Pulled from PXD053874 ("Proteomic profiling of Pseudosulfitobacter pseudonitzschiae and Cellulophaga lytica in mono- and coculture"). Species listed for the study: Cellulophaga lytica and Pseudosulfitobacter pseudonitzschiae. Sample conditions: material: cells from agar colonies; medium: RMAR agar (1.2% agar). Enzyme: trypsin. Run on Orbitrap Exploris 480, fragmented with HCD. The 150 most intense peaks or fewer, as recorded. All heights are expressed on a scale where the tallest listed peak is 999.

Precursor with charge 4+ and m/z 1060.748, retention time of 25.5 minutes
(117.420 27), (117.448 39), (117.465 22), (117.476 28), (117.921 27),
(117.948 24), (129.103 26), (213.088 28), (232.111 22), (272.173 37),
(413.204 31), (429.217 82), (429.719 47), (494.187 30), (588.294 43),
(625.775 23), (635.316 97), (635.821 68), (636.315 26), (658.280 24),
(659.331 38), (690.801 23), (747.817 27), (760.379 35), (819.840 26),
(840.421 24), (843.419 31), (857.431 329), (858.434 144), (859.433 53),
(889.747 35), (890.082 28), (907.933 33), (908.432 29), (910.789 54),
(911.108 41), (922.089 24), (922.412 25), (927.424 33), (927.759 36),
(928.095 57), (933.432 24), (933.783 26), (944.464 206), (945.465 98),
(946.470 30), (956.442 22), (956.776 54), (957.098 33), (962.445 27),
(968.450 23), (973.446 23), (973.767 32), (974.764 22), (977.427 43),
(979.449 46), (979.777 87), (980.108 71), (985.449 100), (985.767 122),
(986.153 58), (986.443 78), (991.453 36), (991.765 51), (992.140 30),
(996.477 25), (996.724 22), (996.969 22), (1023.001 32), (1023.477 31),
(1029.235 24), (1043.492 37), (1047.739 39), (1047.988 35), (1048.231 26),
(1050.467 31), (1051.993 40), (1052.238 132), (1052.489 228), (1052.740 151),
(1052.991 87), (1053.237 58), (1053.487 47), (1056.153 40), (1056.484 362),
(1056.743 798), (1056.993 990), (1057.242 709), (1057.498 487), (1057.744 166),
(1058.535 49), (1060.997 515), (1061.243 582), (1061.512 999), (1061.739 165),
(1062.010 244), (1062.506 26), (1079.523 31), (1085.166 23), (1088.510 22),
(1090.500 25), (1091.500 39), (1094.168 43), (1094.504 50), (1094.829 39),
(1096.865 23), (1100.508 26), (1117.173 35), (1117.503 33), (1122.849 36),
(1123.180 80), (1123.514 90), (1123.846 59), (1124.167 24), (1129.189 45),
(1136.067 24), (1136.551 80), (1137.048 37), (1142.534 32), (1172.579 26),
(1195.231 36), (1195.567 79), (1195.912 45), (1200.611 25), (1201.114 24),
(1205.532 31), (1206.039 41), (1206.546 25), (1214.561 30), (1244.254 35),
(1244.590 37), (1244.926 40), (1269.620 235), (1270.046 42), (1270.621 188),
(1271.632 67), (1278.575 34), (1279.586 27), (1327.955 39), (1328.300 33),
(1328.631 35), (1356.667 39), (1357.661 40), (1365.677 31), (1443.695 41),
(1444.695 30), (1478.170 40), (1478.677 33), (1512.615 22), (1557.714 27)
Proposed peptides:
* QMGGHFGTHSLNEDGSWKNLTEQKNSSPDISPTAGQMPR - 90%
Chemical formula: C178H275N55O62S2 | Share of listed intensity explained: 42% | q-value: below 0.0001 | From protein: 3-methyl-2-oxobutanoate dehydrogenase (2-methylpropanoyl-transferring) (Celly_2779, F0RB19) | Protein positions: 113-151 | Taxon: Cellulophaga lytica | Precursor neutral mass: 4238.963 Da
Peak assignments:
| m/z | ion |
|---|---|
| 272.173 | y2 |
| 588.294 | y5 |
| 659.331 | y6 |
| 760.379 | y7 |
| 857.431 | y8 |
| 429.217 | y8²⁺ |
| 944.464 | y9 |
| 1172.579 | y11 |
| 1269.620 | y12 |
| 635.316 | y12²⁺ |
| 1356.667 | y13 |
| 1443.695 | y14 |
| 1557.714 | y15 |
| 843.419 | y16²⁺ |
| 1136.067 | y21²⁺ |
| 658.280 | b6 |
| 985.449 | b18²⁺ |
| 1023.477 | b28³⁺ |
| 840.421 | y8-NH3 |
| 927.424 | y9-NH3 |
| 494.187 | b5-NH3 |
| 625.775 | b12-NH3²⁺ |
| 747.817 | b14-NH3²⁺ |
| 819.840 | b16-NH3²⁺ |
| 1090.500 | b20-NH3²⁺ |
| 1205.532 | b22-NH3²⁺ |
| 232.111 | a2 |
| 1056.484 | precursor-NH3⁴⁺ |
| 413.204 | internal SPDI |
| 429.719 | y8²⁺ 13C |
| 635.821 | y12²⁺ 13C |
| 858.434 | y8 13C |
| 859.433 | y8 13C2 |
| 945.465 | y9 13C |
| 946.470 | y9 13C2 |
| 1056.743 | precursor-NH3⁴⁺ 13C |
| 1056.993 | precursor-NH3⁴⁺ 13C2 |
| 1057.242 | precursor-NH3⁴⁺ 13C3 |
| 1206.039 | b22-NH3²⁺ 13C |
| 1206.546 | b22-NH3²⁺ 13C2 |
| 1270.621 | y12 13C |
| 1271.632 | y12 13C2 |
| 1357.661 | y13 13C |
| 1444.695 | y14 13C |